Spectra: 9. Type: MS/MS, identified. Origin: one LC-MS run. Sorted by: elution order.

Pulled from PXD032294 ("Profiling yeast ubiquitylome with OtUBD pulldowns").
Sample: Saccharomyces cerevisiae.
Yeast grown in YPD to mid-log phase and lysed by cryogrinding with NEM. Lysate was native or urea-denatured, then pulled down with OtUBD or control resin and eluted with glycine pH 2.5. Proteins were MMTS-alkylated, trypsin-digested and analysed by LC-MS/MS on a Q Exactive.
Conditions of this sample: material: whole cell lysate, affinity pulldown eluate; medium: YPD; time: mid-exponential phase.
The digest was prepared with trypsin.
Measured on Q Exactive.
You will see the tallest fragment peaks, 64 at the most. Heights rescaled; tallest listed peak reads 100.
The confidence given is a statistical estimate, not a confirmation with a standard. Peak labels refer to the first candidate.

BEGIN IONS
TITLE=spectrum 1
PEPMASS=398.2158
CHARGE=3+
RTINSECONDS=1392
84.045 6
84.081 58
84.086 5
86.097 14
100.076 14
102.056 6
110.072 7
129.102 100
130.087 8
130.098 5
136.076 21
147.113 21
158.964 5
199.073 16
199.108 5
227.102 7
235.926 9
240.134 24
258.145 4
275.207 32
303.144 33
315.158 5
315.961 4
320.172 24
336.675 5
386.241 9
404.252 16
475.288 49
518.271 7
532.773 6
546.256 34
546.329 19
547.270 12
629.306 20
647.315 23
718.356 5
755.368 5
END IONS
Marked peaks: y1 +K at 147.113, y2 +K at 275.207, y3 +E at 404.252, y4 +A at 475.288, y5 +A at 546.329, b2 +YR at 320.172, b4 +PE at 546.256, b5 +T at 647.315, b6 +A at 718.356, y1-H2O at 129.102, y1-NH3 at 130.087, y3-H2O at 386.241, b2-NH3 at 303.144, b5-H2O at 629.306, b5-H2O++ at 315.158, a4 at 518.271, PE-CO internal at 199.108, PE internal at 227.102, EK-H2O internal at 240.134, EK internal at 258.145, E-H2O immonium at 84.045, K-NH3 immonium at 84.081, E immonium at 102.056, Y immonium at 136.076
Potential peptides:
#1 YRPETAAEKK | 99%
Cleavages seen: 7 of 9
Order not fixed by the main ion series: Y1-R2, P3-E4

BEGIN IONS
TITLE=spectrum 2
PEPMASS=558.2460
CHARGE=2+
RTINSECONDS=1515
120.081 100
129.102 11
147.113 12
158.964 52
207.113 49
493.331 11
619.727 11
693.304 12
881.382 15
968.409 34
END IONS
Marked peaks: y1 +K at 147.113, y6 at 693.304, y8 +ST at 881.382, y9 +S at 968.409, y1-H2O at 129.102, a2 at 207.113, F immonium at 120.081
Potential peptides:
#1 FSSTSEDSQK | 90%
Cleavages seen: 4 of 9
Order not fixed by the main ion series: S3-T4, S5-Q9

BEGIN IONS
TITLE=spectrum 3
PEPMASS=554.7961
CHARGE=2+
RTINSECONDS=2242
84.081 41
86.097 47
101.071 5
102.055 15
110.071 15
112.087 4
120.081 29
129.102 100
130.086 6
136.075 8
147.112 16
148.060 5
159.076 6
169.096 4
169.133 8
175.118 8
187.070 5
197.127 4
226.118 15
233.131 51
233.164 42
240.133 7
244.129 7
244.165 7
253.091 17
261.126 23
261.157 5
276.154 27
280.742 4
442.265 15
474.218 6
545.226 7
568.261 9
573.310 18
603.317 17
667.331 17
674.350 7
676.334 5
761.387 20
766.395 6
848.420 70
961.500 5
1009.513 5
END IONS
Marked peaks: y1 +E at 148.060, y2 +K at 276.154, y4 +YE at 568.261, y5 +V at 667.331, y6 +V at 766.395, y8 +DK at 1009.513, b4 at 442.265, K-NH3 immonium at 84.081, E immonium at 102.055, Y immonium at 136.075
Potential peptides:
#1 VDKVVYEKE | 90%
Cleavages seen: 6 of 8
Order not fixed by the main ion series: D2-K3, Y6-E7

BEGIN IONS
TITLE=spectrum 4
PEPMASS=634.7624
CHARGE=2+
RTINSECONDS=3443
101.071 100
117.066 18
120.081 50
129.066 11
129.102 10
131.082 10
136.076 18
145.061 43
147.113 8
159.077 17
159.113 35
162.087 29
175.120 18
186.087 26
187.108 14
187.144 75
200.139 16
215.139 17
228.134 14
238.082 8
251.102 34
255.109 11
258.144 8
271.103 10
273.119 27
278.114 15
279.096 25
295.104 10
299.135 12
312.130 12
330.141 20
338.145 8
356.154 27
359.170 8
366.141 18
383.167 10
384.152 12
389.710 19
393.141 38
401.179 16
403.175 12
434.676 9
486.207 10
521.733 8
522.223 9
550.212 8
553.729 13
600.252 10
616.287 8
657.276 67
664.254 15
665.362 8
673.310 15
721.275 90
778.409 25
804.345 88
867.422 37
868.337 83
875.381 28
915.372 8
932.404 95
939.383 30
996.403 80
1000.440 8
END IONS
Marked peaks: y1 +R at 175.120, y9 at 996.403, b2 +TG at 159.077, b3 +N at 273.119, y3-H2O at 359.170, b3-H2O at 255.109, a2 at 131.082
Potential peptides:
#1 TGNAMDTSNSDR | 90%
Cleavages seen: 3 of 11
Order not fixed by the main ion series: T1-G2, A4-D11

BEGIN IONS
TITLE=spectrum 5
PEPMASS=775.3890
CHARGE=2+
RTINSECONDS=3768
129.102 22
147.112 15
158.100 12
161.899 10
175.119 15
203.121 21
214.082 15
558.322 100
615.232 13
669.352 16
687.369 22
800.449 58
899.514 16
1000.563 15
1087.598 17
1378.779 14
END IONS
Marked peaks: y1 +K at 147.112, y5 at 558.322, y6 +E at 687.369, y7 +I at 800.449, y8 +V at 899.514, y9 +T at 1000.563, y10 +S at 1087.598, y1-H2O at 129.102, y6-H2O at 669.352, b3-H2O at 214.082
Potential peptides:
#1 SGSSGSSTVIEPSNIK | 90%
Cleavages seen: 7 of 15
Order not fixed by the main ion series: S1-S6, P12-I15

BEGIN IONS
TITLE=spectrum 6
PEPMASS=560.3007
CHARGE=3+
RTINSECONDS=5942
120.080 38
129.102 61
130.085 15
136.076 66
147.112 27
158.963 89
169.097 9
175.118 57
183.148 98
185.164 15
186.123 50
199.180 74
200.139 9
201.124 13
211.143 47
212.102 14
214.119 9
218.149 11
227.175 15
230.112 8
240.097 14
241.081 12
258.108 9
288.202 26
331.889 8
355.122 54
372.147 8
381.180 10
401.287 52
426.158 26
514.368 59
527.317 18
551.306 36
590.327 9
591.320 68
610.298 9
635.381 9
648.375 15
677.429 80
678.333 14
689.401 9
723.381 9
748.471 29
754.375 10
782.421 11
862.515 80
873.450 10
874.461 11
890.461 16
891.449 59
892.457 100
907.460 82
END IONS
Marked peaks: y1 +K at 147.112, y3 +M(+15.99)S at 381.180, y5 +PI at 591.320, y6 +Y at 754.375, y7 +H at 891.449, y11++ at 678.333, b2 +IP at 211.143, b12++ at 723.381, y1-H2O at 129.102, y1-NH3 at 130.085, y5-CH4SO at 527.317, a2 at 183.148, Y immonium at 136.076
Potential peptides:
#1 IPIVTYTHYPIM(+15.99)SK | 99%
Cleavages seen: 8 of 13
Order not fixed by the main ion series: I1-P2, V4-T7, P10-I11

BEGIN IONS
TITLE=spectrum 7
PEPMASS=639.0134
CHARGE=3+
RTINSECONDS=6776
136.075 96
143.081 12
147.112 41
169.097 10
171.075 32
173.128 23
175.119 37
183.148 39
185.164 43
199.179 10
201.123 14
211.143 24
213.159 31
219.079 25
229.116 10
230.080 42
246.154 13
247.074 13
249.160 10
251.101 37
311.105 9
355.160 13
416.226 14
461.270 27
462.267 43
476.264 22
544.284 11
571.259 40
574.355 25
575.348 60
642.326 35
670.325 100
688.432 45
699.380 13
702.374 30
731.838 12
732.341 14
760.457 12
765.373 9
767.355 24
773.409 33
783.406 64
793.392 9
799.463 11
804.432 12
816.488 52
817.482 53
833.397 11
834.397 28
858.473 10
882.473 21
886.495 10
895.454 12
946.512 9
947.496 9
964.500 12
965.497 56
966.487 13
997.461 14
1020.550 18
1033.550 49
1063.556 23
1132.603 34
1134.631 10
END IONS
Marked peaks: y1 +K at 147.112, y4 +SNI at 461.270, y5 +L at 574.355, y7 +SV at 760.457, y8 +G at 817.482, y9 +E at 946.512, y10 +S at 1033.550, y11 +V at 1132.603, b6 at 571.259, b7 +V at 670.325, b8 +I at 783.406, b9 +V at 882.473, y8-H2O at 799.463, a7 at 642.326
Potential peptides:
#1 GRGDANVIVSEGSVLSNIK | 99%
Cleavages seen: 10 of 18
Order not fixed by the main ion series: G1-N6, S13-V14, S16-I18

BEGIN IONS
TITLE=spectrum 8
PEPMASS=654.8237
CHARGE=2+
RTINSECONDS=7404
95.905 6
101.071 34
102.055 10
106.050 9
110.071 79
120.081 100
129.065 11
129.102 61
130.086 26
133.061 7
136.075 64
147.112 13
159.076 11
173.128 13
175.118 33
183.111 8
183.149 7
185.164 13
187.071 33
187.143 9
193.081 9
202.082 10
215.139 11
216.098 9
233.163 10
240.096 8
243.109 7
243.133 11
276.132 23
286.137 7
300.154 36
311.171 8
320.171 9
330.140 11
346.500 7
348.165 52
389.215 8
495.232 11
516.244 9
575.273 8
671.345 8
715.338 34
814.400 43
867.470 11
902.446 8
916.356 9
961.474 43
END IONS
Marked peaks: y1 +R at 175.118, y5 at 715.338, y6 +V at 814.400, y7 +F at 961.474, b3 +(-17.03)-QVH at 348.165, b4 +F at 495.232, a2 at 183.111, a3 at 320.171, Q immonium at 101.071, E immonium at 102.055, H immonium at 110.071, F immonium at 120.081, Y immonium at 136.075
Potential peptides:
#1 (-17.03)-QVHFVYETFR | 90%
Cleavages seen: 4 of 9
Order not fixed by the main ion series: Q1-H3, Y6-F9

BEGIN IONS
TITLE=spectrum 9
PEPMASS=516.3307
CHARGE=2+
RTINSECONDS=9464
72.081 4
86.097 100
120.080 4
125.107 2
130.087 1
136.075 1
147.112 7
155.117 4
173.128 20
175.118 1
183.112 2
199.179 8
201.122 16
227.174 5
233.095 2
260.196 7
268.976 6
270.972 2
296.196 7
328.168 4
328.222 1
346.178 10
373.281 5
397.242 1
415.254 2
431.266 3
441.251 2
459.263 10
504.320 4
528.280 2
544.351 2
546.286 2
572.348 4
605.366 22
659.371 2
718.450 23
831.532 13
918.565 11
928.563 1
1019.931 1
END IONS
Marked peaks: y1 +K at 147.112, y2 +I at 260.196, y3 +L at 373.281, y4 +M at 504.320, y5 +T at 605.366, y6 +I at 718.450, y7 +I at 831.532, y8 +S at 918.565, b2 +LS at 201.122, b6 at 659.371, y1-NH3 at 130.087, b2-H2O at 183.112, b3-H2O at 296.196, a2 at 173.128, II-CO internal at 199.179, II internal at 227.174, TM internal at 233.095, ITM-H2O internal at 328.168, IIT internal at 328.222, ITM internal at 346.178, SIIT internal at 415.254, IITM internal at 459.263, L/I immonium at 86.097
Potential peptides:
#1 LSIITMLIK | 99%
Cleavages seen: 8 of 8
Order not fixed by the main ion series: none